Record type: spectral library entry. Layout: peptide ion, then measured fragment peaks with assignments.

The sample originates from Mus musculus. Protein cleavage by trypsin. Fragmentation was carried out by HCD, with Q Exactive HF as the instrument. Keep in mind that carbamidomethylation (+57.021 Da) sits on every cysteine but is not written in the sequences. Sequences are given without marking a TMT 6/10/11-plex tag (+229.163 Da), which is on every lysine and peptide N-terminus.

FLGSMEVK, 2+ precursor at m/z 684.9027
120.08 26 Imm-F
136.08 22
155.13 13
173.15 65
175.16 33
176.16 55
186.15 58
188.16 86
218.15 21
219.15 10
229.17 21
229.19 18
230.17 999 intact tag
230.18 102
248.18 88
258.14 14 int(LGS)
261.09 21 int(ME)
301.43 50
317.22 13
321.23 12
323.91 21
349.24 204 a(1)
376.26 22
376.28 283 y(1)
377.24 442 b(1)
387.13 13
405.14 29 int(GSME)
462.33 62 a(2)
475.34 172 y(2)
490.32 136 b(2)
529.81 16
547.34 91 b(3)
586.38 14 y(3)-H2O
604.39 87 y(3)
606.38 64 a(4)
616.37 26 b(4)-H2O
634.38 151 b(4)
735.43 49 y(4)
737.42 51 a(5)
747.41 15 b(5)-H2O
765.42 78 b(5)
822.46 51 y(5)
835.44 14
866.46 67 a(6)
879.48 119 y(6)
894.46 183 b(6)
965.53 16
992.57 89 y(7)
993.52 35
1011.54 22
1139.63 41
1196.65 11
1210.67 55
1211.67 88
1214.68 78
Probability correct: 99%

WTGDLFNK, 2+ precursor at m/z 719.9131
120.08 44 Imm-F
136.08 36
159.09 19 Imm-W
173.15 37
175.12 40
175.16 18
176.16 66
186.15 69
188.16 86
201.12 11
229.17 13
230.05 10
230.16 18
230.17 999 intact tag
230.18 88
248.18 149
248.19 18
274.10 42 int(TGD)
301.43 84
315.26 11
349.24 15
376.28 178 y(1)
377.24 14
386.26 13
388.25 71 a(1)
416.25 119 b(1)
432.83 10
447.31 19
467.80 14
473.27 13
473.29 13 y(2)-NH3
489.30 10 a(2)
490.32 78 y(2)
492.27 103
517.30 20 b(2)
563.72 12
605.35 35
637.39 89 y(3)
689.35 241 b(4)
704.35 13
725.63 16
736.39 14
750.47 112 y(4)
775.44 10
802.43 61 b(5)
812.19 10
865.50 16 y(5)
921.50 11
922.52 17 y(6)
1023.56 19 y(7)
1064.53 12
1219.69 11
1269.92 10
1280.68 14
1281.68 49
1283.69 20
1284.69 28
1412.87 11
Probability correct: 99%

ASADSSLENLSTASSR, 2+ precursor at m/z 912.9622
138.06 40
158.09 126 y(1)-NH3
173.09 35 int(TA)
175.12 298 y(1)
188.16 100
230.17 999 intact tag
230.18 97
245.09 34
245.12 67 y(2)-NH3
248.18 406
248.19 37
262.15 43 y(2)
273.21 272 a(1)
301.21 352 b(1)
301.42 68
301.43 231
317.54 33
332.16 40 y(3)-NH3
349.18 36 y(3)
360.24 97 a(2)
388.24 255 b(2)
403.19 37 y(4)-NH3
420.22 56 y(4)
431.28 56 a(3)
433.30 54
440.85 39
459.28 55 b(3)
521.27 60 y(5)
549.08 36
574.30 472 b(4)
608.30 35 y(6)
643.32 37 b(5)-H2O
661.34 163 b(5)
720.37 57 a(6)
725.54 60
725.58 37
730.36 65 b(6)-H2O
743.92 37
748.37 291 b(6)
788.04 35
816.79 40
835.43 198 y(8)
843.44 45 b(7)-H2O
861.45 50 b(7)
964.47 36 y(9)
990.49 218 b(8)
1027.55 37
1077.55 43 y(10)
1104.54 127 b(9)
1164.58 39 y(11)
1233.61 36 y(12)-H2O
1251.62 391 y(12)
1289.92 37
1310.68 41
1366.64 63 y(13)
1437.68 40 y(14)
1524.71 51 y(15)
1595.75 58
1649.77 40
1652.78 41
1666.79 156
1667.79 210
1669.79 104
1670.79 134
Probability correct: 99%

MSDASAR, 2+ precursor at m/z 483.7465
136.08 153
157.11 62 y(1)-H2O
158.09 431 y(1)-NH3
159.08 94 int(AS)
173.15 18
175.12 961 y(1)
178.10 24
186.12 26
188.16 80
203.07 26 int(SD)
212.10 64
214.10 18
214.12 164
214.13 84
229.13 192 y(2)-NH3
230.17 625 intact tag
230.18 86
246.16 95 y(2)
248.18 68
256.09 61 int(SDA-H2O)
274.10 104 int(SDA)
286.86 26
298.15 23
301.42 70
316.16 112 y(3)-NH3
327.85 36
327.86 58
330.87 25
333.19 53 y(3)
333.21 90 a(1)
343.12 49
345.86 399
345.87 46
361.21 141 b(1)
369.19 19
374.21 19
386.21 78 y(4)-H2O
387.20 69 y(4)-NH3
387.81 186
400.18 18
404.22 803 y(4)
405.14 18
405.86 18
409.15 17
414.16 21
420.25 24 a(2)
448.24 85 b(2)
491.28 67
502.22 18 y(5)-NH3
519.25 53 y(5)
563.27 999 b(3)
606.28 118 y(6)
606.31 20 a(4)
634.31 310 b(4)
693.34 129 a(5)
703.33 161 b(5)-H2O
721.34 251 b(5)
737.32 67
791.33 56
792.34 77
794.34 62
808.36 240
811.37 111
812.37 150
Probability correct: 99%